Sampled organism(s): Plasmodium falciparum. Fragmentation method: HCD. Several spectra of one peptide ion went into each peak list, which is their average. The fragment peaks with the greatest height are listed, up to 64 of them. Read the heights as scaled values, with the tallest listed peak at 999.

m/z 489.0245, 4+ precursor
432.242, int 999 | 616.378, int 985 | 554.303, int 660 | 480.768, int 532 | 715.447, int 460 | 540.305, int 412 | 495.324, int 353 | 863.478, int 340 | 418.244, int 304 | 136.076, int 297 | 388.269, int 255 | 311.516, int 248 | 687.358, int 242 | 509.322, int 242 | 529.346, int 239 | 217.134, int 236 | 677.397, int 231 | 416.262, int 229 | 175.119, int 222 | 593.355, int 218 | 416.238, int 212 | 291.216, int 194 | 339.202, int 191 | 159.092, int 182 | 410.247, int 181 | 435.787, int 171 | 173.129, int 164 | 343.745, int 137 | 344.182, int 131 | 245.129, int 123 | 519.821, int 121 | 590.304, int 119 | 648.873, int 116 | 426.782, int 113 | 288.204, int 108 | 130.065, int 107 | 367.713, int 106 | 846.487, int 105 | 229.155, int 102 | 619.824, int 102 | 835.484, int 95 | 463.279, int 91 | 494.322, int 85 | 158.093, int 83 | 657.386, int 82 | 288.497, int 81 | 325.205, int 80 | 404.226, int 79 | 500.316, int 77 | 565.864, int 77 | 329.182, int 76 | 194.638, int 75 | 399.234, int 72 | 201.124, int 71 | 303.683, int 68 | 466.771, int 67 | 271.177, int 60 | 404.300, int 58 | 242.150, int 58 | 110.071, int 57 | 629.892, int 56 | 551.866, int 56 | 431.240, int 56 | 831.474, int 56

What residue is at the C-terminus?
R = arginine.

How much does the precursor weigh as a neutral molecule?
1952.069 Da, found by subtracting 1.00728 from the m/z and multiplying the difference by 4.

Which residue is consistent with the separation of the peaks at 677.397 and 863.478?
The observed gap, 186.081, agrees with the residue mass of tryptophan (W), 186.079.

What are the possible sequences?
[+144.1021]-ARPHAWPFMVSLQLR (very high)

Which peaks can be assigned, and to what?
[(432.242, "b6(2+)"), (616.378, "y5"), (554.303, "b8(2+)"), (480.768, "b7(2+)"), (715.447, "y6"), (863.478, "b6"), (529.346, "y4"), (217.134, "int. PF-CO"), (677.397, "b5"), (416.262, "y3"), (175.119, "y1"), (339.202, "b5(2+)"), (159.092, "W immonium"), (173.129, "int. SL-CO"), (245.129, "int. PF"), (288.204, "y2"), (846.487, "y7"), (619.824, "b9(2+)"), (835.484, "a6"), (158.093, "y1-NH3"), (288.497, "b6(3+)"), (329.182, "int. SLQ"), (399.234, "y3-NH3"), (201.124, "int. SL"), (303.683, "b4(2+)"), (271.177, "y2-NH3"), (242.150, "int. LQ"), (110.071, "H immonium"), (431.240, "int. MVSL")]

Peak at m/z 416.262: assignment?
m/z 416.262: y3, the last 3 residues (QLR), charge 1+.

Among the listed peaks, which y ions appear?
y1, y2, y3, y4, y5, y6 and y7.

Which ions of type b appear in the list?
b4, b5, b6, b7, b8 and b9.